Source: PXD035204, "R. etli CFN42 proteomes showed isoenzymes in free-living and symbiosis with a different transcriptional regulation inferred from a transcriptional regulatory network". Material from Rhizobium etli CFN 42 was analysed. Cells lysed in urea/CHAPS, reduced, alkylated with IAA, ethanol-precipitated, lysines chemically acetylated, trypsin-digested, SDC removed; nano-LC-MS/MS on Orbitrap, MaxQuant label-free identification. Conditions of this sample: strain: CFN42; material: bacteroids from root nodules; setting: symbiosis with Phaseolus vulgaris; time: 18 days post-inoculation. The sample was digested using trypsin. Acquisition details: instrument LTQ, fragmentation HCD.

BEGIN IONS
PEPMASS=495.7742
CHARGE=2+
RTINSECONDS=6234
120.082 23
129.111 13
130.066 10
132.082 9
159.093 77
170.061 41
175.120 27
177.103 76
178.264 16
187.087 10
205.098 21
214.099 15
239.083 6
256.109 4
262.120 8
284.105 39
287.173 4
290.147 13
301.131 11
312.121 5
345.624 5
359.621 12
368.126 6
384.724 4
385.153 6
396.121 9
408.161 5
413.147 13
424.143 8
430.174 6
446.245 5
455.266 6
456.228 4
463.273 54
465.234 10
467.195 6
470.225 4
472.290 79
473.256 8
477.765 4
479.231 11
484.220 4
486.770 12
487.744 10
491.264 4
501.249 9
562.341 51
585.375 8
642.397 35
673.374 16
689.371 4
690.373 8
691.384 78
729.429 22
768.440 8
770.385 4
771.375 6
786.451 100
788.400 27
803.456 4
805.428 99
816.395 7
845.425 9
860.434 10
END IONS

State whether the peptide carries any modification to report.
No reportable modification.

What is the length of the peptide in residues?
10 amino acid residues.

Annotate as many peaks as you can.
175.120 [y1 +R]; 472.290 [y4 +PSL]; 585.375 [y5 +L]; 642.397 [y6 +G]; 729.429 [y7 +S]; 786.451 [y8 +G]; 205.098 [b2 +GF]; 262.120 [b3 +G]; 455.266 [y4-NH3]; 768.440 [y8-H2O]; 384.724 [y8-H2O^2+]; 187.087 [b2-H2O]; 501.249 [b6-H2O]; 177.103 [a2]; 486.770 [precursor-H2O^2+]; 120.082 [imm(F)]

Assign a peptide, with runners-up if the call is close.
1. GFGSGLPSLR	99%

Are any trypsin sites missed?
Zero missed sites.

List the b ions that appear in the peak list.
b2 and b3.

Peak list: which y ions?
y1, y4, y5, y6, y7 and y8.

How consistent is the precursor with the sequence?
A theoretical m/z of 495.7720 puts the error at +4.5 ppm.